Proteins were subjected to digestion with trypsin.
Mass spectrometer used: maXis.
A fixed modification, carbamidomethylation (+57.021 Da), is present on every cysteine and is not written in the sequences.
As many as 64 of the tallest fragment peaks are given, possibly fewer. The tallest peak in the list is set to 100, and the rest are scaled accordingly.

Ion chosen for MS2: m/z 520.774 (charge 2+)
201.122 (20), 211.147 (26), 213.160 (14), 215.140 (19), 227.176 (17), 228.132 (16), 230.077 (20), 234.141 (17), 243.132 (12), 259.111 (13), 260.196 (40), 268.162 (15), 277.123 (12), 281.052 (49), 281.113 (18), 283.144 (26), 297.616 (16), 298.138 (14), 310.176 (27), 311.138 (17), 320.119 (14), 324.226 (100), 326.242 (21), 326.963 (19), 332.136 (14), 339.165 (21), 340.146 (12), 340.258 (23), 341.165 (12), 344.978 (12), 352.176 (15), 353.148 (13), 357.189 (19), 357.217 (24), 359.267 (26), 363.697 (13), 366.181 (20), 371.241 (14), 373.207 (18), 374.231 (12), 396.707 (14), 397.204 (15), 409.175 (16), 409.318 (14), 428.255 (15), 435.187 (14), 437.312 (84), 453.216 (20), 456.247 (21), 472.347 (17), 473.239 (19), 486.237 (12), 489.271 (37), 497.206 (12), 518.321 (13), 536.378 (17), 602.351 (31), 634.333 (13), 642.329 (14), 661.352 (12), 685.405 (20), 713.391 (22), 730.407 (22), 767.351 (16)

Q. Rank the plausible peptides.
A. YFQLDNLK - 0.98

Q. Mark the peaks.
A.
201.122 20 ?
211.147 26 ?
213.160 14 ?
215.140 19 ?
227.176 17 ?
228.132 16 ?
230.077 20 ?
234.141 17 ?
243.132 12 ?
259.111 13 ?
260.196 40 y2
268.162 15 ?
277.123 12 ?
281.052 49 ?
281.113 18 ?
283.144 26 a2
297.616 16 ?
298.138 14 ?
310.176 27 ?
311.138 17 b2
320.119 14 ?
324.226 100 ?
326.242 21 ?
326.963 19 ?
332.136 14 ?
339.165 21 ?
340.146 12 ?
340.258 23 ?
341.165 12 ?
344.978 12 ?
352.176 15 ?
353.148 13 ?
357.189 19 ?
357.217 24 ?
359.267 26 ?
363.697 13 ?
366.181 20 ?
371.241 14 ?
373.207 18 ?
374.231 12 ?
396.707 14 ?
397.204 15 ?
409.175 16 ?
409.318 14 ?
428.255 15 ?
435.187 14 ?
437.312 84 ?
453.216 20 ?
456.247 21 ?
472.347 17 ?
473.239 19 ?
486.237 12 ?
489.271 37 y4
497.206 12 ?
518.321 13 ?
536.378 17 ?
602.351 31 y5
634.333 13 ?
642.329 14 ?
661.352 12 ?
685.405 20 ?
713.391 22 ?
730.407 22 y6
767.351 16 ?

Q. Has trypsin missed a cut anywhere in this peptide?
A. No.

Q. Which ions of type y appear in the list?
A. y2, y4, y5 and y6.

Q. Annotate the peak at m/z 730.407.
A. m/z 730.407 corresponds to y6, i.e. the last 6 residues (QLDNLK), charge 1+.